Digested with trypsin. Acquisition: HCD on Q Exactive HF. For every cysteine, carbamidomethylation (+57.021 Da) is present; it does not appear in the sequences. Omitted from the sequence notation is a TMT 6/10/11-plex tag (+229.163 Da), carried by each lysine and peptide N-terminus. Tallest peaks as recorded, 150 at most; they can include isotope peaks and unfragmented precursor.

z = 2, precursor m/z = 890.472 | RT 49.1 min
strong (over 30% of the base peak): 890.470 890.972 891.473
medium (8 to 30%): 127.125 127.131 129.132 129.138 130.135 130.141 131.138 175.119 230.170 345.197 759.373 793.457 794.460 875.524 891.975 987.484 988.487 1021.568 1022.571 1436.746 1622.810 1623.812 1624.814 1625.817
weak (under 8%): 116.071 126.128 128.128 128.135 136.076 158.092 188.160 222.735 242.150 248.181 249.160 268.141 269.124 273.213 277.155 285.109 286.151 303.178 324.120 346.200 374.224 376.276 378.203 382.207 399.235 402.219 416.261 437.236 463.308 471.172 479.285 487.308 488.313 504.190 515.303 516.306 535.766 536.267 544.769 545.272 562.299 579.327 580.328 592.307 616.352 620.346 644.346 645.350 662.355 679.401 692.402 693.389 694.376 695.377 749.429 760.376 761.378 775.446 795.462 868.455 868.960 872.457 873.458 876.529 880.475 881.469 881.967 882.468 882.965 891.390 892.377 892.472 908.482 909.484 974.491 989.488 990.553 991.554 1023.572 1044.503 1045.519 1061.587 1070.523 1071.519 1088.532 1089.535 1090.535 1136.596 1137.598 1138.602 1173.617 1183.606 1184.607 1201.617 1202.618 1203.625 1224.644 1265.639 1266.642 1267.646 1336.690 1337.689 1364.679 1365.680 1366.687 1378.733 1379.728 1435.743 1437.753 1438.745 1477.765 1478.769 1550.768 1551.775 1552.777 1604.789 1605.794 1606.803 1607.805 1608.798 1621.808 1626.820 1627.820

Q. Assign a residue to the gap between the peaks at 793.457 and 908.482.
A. The distance between the peaks is 115.025, which fits the residue mass of aspartate (D), 115.027.

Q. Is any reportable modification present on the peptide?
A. Nope.

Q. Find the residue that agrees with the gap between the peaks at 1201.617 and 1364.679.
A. Here the gap is 163.062, a match for tyrosine (Y) with its residue mass of 163.063.

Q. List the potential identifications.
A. DGLEDLDTLYLQR
Confidence: almost certain

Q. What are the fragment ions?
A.
126.128,reporter ion
127.125,reporter ion
127.131,reporter ion
128.128,reporter ion
128.135,reporter ion
129.132,reporter ion
129.138,reporter ion
130.135,reporter ion
130.141,reporter ion
131.138,reporter ion
136.076,imm(Y)
158.092,y1-NH3
175.119,y1
230.170,cleaved tag
242.150,internal LQ
249.160,internal LY-CO
277.155,internal LY
286.151,y2-NH3
303.178,y2
345.197,b1
346.200,b1 isotope
374.224,a2
378.203,internal TLY
399.235,y3-NH3
402.219,b2
416.261,y3
487.308,a3
488.313,a3 isotope
515.303,b3
516.306,b3 isotope
562.299,y4-NH3
579.327,y4
580.328,y4 isotope
616.352,a4
644.346,b4
645.350,b4 isotope
759.373,b5
760.376,b5 isotope
761.378,b5 2nd isotope
775.446,y6-H2O
793.457,y6
794.460,y6 isotope
795.462,y6 2nd isotope
872.457,b6
873.458,b6 isotope
881.469,p-H2O^2
881.967,p-H2O^2 isotope
882.468,p-H2O^2 2nd isotope
882.965,p-H2O^2 3rd isotope
890.470,p^2
890.972,p^2 isotope
891.473,p^2 2nd isotope
891.975,p^2 3rd isotope
908.482,y7
909.484,y7 isotope
987.484,b7
988.487,b7 isotope
989.488,b7 2nd isotope
1021.568,y8
1022.571,y8 isotope
1023.572,y8 2nd isotope
1070.523,b8-H2O
1071.519,b8-H2O isotope
1088.532,b8
1089.535,b8 isotope
1090.535,b8 2nd isotope
1136.596,y9
1137.598,y9 isotope
1138.602,y9 2nd isotope
1173.617,a9
1183.606,b9-H2O
1184.607,b9-H2O isotope
1201.617,b9
1202.618,b9 isotope
1203.625,b9 2nd isotope
1265.639,y10
1266.642,y10 isotope
1267.646,y10 2nd isotope
1336.690,a10
1337.689,a10 isotope
1364.679,b10
1365.680,b10 isotope
1366.687,b10 2nd isotope
1378.733,y11
1379.728,y11 isotope
1435.743,y12
1436.746,y12 isotope
1437.753,y12 2nd isotope
1438.745,y12 3rd isotope
1477.765,b11
1478.769,b11 isotope

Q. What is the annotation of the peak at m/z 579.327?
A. m/z 579.327 corresponds to y4, i.e. the last 4 residues (YLQR), charge 1+.

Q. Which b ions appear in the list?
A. b1, b2, b3, b4, b5, b6, b7, b8, b9, b10 and b11.